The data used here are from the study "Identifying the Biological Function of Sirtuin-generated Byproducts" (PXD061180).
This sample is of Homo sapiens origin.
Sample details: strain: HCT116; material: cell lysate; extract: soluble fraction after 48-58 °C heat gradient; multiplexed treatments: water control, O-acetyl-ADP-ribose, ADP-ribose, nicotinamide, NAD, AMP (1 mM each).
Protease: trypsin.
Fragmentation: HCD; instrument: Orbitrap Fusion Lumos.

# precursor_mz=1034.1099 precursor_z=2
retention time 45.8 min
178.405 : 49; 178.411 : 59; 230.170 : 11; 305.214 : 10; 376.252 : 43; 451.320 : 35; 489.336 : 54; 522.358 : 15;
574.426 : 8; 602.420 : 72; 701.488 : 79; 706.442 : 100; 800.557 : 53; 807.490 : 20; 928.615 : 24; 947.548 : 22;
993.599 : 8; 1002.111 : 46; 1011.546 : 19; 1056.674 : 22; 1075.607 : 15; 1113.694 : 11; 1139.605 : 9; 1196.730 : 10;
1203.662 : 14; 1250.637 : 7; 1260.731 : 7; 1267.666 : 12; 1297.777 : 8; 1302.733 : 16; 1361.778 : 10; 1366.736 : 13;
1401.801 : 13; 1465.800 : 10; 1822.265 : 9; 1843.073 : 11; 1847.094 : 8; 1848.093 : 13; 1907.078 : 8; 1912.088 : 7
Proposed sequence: (tmtpro)-ALIVVQQGM(ox)TPSAK(tmtpro)
P(correct): 99%
Runners-up: -
Elemental formula: C79[13C]14H161N19[15N]4O26S
Monoisotopic mass: 2066.2055 Da
Matched intensity: 81%
Organism: Homo sapiens
Order taken from the database: P11-S12
Fragment matches: y1 +K(tmtpro) 451.320, y2 +A 522.358, y4 +PS 706.442, y5 +T 807.490, y7 +GM(ox) 1011.546, y8 +Q 1139.605, y9 +Q 1267.666, y10 +V 1366.736, y11 +V 1465.800, b1 +(tmtpro)-A 376.252, b2 +L 489.336, b3 +I 602.420, b4 +V 701.488, b5 +V 800.557, b6 +Q 928.615, b7 +Q 1056.674, b8 +G 1113.694, b9 +M(ox) 1260.731, b10 +T 1361.778, y7-CH4SO 947.548, y8-CH4SO 1075.607, y9-CH4SO 1203.662, y9-NH3 1250.637, y10-CH4SO 1302.733, y11-CH4SO 1401.801, b9-CH4SO 1196.730, b10-CH4SO 1297.777, a3 574.426, p-CH4SO^2+ 1002.111, intact tag 305.214